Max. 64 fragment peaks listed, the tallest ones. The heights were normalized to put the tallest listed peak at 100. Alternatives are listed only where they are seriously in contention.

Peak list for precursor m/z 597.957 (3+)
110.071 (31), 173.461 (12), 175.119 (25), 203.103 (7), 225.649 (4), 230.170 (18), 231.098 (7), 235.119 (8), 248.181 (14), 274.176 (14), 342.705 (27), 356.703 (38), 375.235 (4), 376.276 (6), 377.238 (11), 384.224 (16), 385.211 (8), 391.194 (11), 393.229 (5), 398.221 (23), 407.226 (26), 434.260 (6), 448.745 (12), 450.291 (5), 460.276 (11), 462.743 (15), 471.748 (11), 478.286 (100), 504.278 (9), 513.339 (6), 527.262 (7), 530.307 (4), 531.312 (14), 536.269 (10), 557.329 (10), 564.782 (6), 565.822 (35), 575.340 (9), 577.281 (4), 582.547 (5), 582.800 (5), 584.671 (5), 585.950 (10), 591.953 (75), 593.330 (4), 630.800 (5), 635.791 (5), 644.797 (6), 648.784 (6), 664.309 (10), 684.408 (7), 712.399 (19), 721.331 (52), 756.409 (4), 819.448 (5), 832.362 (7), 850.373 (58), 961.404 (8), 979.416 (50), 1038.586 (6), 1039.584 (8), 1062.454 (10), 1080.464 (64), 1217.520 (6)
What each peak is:
m/z 175.119: y1 +R
m/z 391.194: y3 +SE
m/z 504.278: y4 +L
m/z 664.309: y5 +C[Carbamidomethyl]
m/z 721.331: y6 +G
m/z 850.373: y7 +E
m/z 979.416: y8 +E
m/z 1080.464: y9 +T
m/z 1217.520: y10 +H
m/z 377.238: b1 +[TMT6plex]-F
m/z 478.286: b2 +T
m/z 575.340: b3 +P
m/z 712.399: b4 +H
m/z 356.703: b4++
m/z 407.226: b5++ +T
m/z 471.748: b6++ +E
m/z 536.269: b7++ +E
m/z 564.782: b8++ +G
m/z 644.797: b9++ +C[Carbamidomethyl]
m/z 832.362: y7-H2O
m/z 961.404: y8-H2O
m/z 1062.454: y9-H2O
m/z 648.784: y11-H2O++
m/z 460.276: b2-H2O
m/z 557.329: b3-H2O
m/z 398.221: b5-H2O++
m/z 462.743: b6-H2O++
m/z 527.262: b7-H2O++
m/z 635.791: b9-H2O++
m/z 450.291: a2
m/z 684.408: a4
m/z 591.953: precursor-H2O+++
m/z 203.103: internal TE-CO
m/z 231.098: internal TE
m/z 235.119: internal PH
m/z 110.071: imm H
m/z 230.170: intact tag
Assignment: [TMT6plex]-FTPHTEEGC[Carbamidomethyl]LSER - 99%
Chemical formula: C73[13C]4H119N20[15N]O26S
Intensity explained: 76%
Cleavages seen: 11 of 12
From protein: Fatty acid synthase (FASN, P49327)
Residues: 1119-1131
Taxon: Homo sapiens
Measured neutral mass: 1790.849 Da
Termini: one end was not made by the enzyme

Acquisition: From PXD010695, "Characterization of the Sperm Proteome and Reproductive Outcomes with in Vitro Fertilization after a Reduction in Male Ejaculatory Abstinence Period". The material is from Homo sapiens. Recorded for this sample: material: sperm from semen; clinical group: normal. Proteins were digested with trypsin. Which instrument and fragmentation? Orbitrap Fusion and HCD.